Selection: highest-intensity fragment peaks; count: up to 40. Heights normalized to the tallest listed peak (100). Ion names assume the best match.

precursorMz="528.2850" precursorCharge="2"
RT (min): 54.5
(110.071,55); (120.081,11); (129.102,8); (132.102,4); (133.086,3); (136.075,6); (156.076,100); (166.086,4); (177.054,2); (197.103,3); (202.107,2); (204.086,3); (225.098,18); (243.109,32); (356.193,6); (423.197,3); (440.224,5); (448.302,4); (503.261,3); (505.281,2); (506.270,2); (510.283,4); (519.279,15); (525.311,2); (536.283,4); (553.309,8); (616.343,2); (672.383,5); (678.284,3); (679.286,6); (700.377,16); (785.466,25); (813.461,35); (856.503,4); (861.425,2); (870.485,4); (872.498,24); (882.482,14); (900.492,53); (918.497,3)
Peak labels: 156.076 [y1], 243.109 [y2], 356.193 [y3], 503.261 [y4], 616.343 [y5], 440.224 [b4], 553.309 [b5], 700.377 [b6], 813.461 [b7], 900.492 [b8], 225.098 [y2-H2O], 423.197 [b4-NH3], 536.283 [b5-NH3], 882.482 [b8-H2O], 525.311 [a5], 672.383 [a6], 785.466 [a7], 872.498 [a8], 519.279 [parent-H2O++], 110.071 [imm H], 120.081 [imm F]
Plausible peptides:
#1 (pyro)-QTARLFLSH (very high, 99%)
Mods: cyclisation to pyroglutamate on the N-terminus | Chemical formula: C48H74N14O13 | Calculated monoisotopic mass: 1054.5560 Da | Precursor mass error: -0.5 ppm | Cleavages seen: 5 of 8 | Protein: Ral GTPase-activating protein subunit beta (RALGAPB, Q86X10) | Location: 1106-1114 | Species: Homo sapiens

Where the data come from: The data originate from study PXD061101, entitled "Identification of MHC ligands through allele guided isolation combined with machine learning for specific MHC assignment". In terms of species, the sample is from Homo sapiens. The sample: strain: LP-1; material: cell line MHC class I immunopeptides; extract: 20% acetonitrile C18 elution. No protease was used to prepare these peptides. Instrument used: Q Exactive. Fragmentation used: HCD.